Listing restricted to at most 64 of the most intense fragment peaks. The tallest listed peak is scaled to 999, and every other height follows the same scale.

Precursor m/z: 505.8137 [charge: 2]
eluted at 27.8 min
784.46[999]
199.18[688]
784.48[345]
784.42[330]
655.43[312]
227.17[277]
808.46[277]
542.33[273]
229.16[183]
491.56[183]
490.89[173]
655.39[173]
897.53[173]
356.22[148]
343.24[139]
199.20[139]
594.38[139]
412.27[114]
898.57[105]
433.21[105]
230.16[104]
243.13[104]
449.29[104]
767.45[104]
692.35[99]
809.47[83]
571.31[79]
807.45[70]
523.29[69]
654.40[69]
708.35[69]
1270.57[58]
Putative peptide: LLELAQVPK
Posterior probability: 0.95
Alternative assignments: -
Elemental formula: C47H83N11O13; Calculated mass: 1009.6172 Da; Mass error: -4.3 ppm; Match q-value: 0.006; Source protein: UTP--glucose-1-phosphate uridylyltransferase (T265_09173, A0A075A5U2); Position in protein: 302-310; Measured neutral mass: 1009.613 Da
Labelled peaks: 784.46 = y7; 199.18 = a2; 227.17 = b2; 542.33 = y5; 897.53 = y8; 356.22 = b3

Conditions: Sample: Opisthorchis viverrini. Sample conditions: material: 120k extracellular vesicles from adult worm excretory/secretory products; medium: RPMI 1640 with 1% glucose; extract: surface peptides (trypsin shaving). Protease used: trypsin. Note that the instrument was TripleTOF 6600.